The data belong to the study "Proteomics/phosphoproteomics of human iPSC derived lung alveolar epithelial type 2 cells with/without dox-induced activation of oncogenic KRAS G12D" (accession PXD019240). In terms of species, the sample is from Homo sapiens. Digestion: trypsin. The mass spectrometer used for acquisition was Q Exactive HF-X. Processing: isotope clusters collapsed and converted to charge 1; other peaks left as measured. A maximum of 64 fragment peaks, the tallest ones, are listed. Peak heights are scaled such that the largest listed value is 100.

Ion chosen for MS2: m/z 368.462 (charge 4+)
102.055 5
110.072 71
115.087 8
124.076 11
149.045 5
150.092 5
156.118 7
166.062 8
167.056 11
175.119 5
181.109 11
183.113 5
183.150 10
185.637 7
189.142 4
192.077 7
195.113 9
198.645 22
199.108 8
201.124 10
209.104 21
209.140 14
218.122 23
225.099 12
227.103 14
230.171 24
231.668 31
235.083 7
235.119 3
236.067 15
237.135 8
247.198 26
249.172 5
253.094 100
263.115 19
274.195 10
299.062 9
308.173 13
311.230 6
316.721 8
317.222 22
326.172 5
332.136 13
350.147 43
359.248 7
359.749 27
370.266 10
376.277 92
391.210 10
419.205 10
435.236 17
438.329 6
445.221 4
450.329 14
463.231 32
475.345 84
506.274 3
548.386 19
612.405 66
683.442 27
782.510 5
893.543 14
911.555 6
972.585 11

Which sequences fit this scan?
DHPLPEVAHVK(+229.16)
Confidence: 99%
Other possibilities: none in contention

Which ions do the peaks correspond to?
376.277 y(1)+, 475.345 y(2)+, 612.405 y(3)+, 683.442 y(4)+, 782.510 y(5)+, 911.555 y(6)+, 253.094 b(2)+, 350.147 b(3)+, 463.231 b(4)+, 359.248 y(1)-NH3+, 893.543 y(6)-H2O+, 235.083 b(2)-H2O+, 332.136 b(3)-H2O+, 445.221 b(4)-H2O+, 225.099 a(2)+, 435.236 a(4)+, 181.109 internal AH-CO, 199.108 internal PE-CO, 209.104 internal AH, 209.140 internal HV-CO, 227.103 internal PE, 235.119 internal HP, 237.135 internal HV, 308.173 internal VAH, 326.172 internal PEV, 102.055 immonium E, 110.072 immonium H, 230.171 tag ion

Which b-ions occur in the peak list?
b2, b3 and b4.